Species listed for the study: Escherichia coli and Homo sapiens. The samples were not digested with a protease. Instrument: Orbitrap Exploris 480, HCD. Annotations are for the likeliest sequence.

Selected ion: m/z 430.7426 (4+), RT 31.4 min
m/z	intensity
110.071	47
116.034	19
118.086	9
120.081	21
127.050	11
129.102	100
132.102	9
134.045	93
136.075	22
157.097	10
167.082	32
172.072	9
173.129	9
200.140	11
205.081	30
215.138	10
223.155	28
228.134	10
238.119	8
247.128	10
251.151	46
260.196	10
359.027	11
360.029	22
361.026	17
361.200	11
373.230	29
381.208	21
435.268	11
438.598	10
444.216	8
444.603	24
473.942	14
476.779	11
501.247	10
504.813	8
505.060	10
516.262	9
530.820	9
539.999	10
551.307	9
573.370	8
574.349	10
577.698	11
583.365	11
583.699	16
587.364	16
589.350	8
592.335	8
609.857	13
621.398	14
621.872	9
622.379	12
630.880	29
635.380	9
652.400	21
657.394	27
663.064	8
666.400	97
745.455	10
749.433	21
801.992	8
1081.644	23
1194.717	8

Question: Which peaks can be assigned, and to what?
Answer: 134.045 y1, 205.081 y2, 251.151 b2, 247.128 b5^2, 530.820 b10^2, 587.364 b11^2, 630.880 b12^2, 666.400 b13^2, 444.603 b13^3, 116.034 y1-18, 361.200 b3-18, 621.872 b12-18^2, 657.394 b13-18^2, 749.433 b15-18^2, 223.155 a2, 200.140 internal-AK, 110.071 Imm-H, 622.379 b12-18^2 13C

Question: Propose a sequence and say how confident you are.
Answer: HLQGGAKRVIISAPSAD
How sure: 0.99

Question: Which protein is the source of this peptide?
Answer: Glyceraldehyde-3-phosphate dehydrogenase (GAPDH, P04406, Homo sapiens), residues 111 to 127.

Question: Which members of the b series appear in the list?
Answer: b2, b5, b10, b11, b12 and b13.

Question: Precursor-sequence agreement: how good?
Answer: The calculated m/z equals 430.7430; accordingly, the error equals -0.9 ppm.